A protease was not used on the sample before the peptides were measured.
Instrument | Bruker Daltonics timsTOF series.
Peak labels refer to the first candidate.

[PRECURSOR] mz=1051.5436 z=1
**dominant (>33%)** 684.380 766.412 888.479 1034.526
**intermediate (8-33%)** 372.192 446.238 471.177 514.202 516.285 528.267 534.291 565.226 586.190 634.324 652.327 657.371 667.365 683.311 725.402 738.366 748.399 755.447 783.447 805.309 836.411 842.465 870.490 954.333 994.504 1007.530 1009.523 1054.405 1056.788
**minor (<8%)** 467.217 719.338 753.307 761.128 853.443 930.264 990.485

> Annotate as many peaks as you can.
{"652.327": "y5", "528.267": "b5", "684.380": "b6", "783.447": "b7", "870.490": "b8", "634.324": "y5-H2O", "748.399": "y6-NH3", "667.365": "b6-NH3", "766.412": "b7-NH3", "853.443": "b8-NH3", "755.447": "a7", "1034.526": "parent-NH3"}

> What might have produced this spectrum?
ATNLQRVSY
Estimated probability: 99%

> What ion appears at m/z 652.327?
The ion at m/z 652.327 is y5, corresponding to the last 5 residues (QRVSY), charge 1+.

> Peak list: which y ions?
y5.

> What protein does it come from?
ATP-dependent RNA helicase DDX42 (DDX42, Q86XP3), residues 395 to 403.